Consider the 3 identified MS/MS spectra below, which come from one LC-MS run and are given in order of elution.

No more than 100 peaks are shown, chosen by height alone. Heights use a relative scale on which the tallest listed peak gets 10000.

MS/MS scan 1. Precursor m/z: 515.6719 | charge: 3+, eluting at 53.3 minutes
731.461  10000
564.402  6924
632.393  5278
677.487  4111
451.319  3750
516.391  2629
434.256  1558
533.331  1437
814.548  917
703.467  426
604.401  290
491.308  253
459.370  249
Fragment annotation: b4 at 731.461 | y2 at 564.402 | b3 at 632.393 | y3 at 677.487 | y1 at 451.319 | b1 at 434.256 | y4 at 814.548 | a4 at 703.467 | a3 at 604.401 | b6++ at 491.308
Peptide: [TMTpro]-EVVVHLLK[TMTpro] [secure, 99%]
Share of listed intensity explained: 89%; Cleavages seen: 6 of 7; Protein match: Probable E3 ubiquitin-protein ligase HERC4 (HERC4, Q5GLZ8)

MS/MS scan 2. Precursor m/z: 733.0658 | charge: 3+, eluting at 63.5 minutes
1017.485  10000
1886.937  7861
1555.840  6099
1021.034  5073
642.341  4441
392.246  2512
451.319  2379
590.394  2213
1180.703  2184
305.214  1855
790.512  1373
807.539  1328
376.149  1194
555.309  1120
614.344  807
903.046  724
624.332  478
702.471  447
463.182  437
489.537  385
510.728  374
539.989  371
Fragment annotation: b6 at 1017.485 | y10 at 1555.840 | b3 at 642.341 | b1 at 392.246 | y1 at 451.319 | y2-NH3 at 590.394 | y7 at 1180.703 | whole tag at 305.214 | y4-NH3 at 790.512 | y4 at 807.539 | internal PYD at 376.149 | b2 at 555.309 | a3 at 614.344 | b3-H2O at 624.332 | internal SPYD at 463.182
Peptide: [TMTpro]-SYSPYDMLESIRK[TMTpro] [secure, 99%]
Share of listed intensity explained: 72%; Cleavages seen: 6 of 12

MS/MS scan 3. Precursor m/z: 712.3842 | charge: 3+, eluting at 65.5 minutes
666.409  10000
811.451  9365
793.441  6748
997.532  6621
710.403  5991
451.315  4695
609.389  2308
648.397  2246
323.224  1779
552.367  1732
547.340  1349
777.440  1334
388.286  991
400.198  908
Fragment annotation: y4 at 666.409 | b4 at 811.451 | b4-H2O at 793.441 | b5 at 997.532 | b3 at 710.403 | y1 at 451.315 | y3 at 609.389 | y4-H2O at 648.397 | y2 at 552.367 | b2 at 547.340 | y5-NH3 at 777.440 | internal WVN at 400.198
Peptide: [TMTpro]-ELYTWVNMQGGTK[TMTpro] [secure, 99%]
Share of listed intensity explained: 95%; Cleavages seen: 8 of 12; Protein match: Serine/threonine-protein kinase Nek9 (NEK9, Q8TD19)

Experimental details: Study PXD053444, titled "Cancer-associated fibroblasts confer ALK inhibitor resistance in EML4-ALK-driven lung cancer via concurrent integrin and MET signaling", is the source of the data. The biological source of the sample is Homo sapiens. Sample details: run type: fraction series; extract: whole proteome (no phospho-enrichment); tmt channels: vehicle (DMSO) or ALK inhibitor (AL1), monoculture or coculture with fibroblasts, 4 replicates each; fraction: 22. Proteolysis was carried out with trypsin. Data acquired on Q Exactive.